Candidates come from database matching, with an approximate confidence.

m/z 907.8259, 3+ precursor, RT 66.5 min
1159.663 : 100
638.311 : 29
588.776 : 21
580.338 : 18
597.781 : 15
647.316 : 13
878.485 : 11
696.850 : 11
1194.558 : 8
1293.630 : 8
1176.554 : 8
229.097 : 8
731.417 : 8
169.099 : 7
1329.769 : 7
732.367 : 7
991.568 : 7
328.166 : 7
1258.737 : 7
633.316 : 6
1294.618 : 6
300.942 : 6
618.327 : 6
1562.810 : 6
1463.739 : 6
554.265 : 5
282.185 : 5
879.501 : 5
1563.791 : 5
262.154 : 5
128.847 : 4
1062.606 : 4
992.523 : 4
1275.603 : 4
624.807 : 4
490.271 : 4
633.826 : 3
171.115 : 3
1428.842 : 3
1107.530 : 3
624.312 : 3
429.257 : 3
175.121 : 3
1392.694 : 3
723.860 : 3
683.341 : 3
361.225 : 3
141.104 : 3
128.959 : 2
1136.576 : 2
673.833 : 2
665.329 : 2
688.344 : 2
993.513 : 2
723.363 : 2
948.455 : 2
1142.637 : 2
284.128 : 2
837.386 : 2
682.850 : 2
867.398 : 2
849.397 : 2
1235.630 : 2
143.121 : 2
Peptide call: [+57.0215]-GNVPSHTEIDSVVAVPALFLQEVSR, about even, 60%
Observed mass: 2720.456 Da
Peak identities: 175.121 y1 +R, 262.154 y2 +S, 361.225 y3 +V, 490.271 y4 +E, 618.327 y5 +Q, 731.417 y6 +L, 878.485 y7 +F, 991.568 y8 +L, 1062.606 y9 +A, 1159.663 y10 +P, 580.338 y10++, 1258.737 y11 +V, 1329.769 y12 +A, 1428.842 y13 +V, 229.097 b2 +[+57.0215]-GN, 328.166 b3 +V, 1107.530 b10, 554.265 b10++, 1194.558 b11 +S, 597.781 b11++, 1293.630 b12 +V, 647.316 b12++, 1392.694 b13 +V, 696.850 b13++, 1463.739 b14 +A, 732.367 b14++, 1562.810 b15 +V, 1142.637 y10-NH3, 1176.554 b11-H2O, 588.776 b11-H2O++, 1275.603 b12-H2O, 638.311 b12-H2O++, 688.344 b13-NH3++, 723.363 b14-H2O++, 723.860 b14-NH3++, 141.104 internal-PA-CO, 143.121 internal-VA-CO, 169.099 internal-PA, 171.115 internal-VA, 282.185 internal-PAL, 429.257 internal-PALF

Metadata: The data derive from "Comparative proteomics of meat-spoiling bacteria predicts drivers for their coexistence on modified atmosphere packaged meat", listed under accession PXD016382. Conditions of this sample: material: bacterial cells; medium: meat simulation medium; time: exponential growth phase. Proteins were digested with trypsin. The measurements used Q Exactive HF-X as the mass spectrometer and HCD for fragmentation.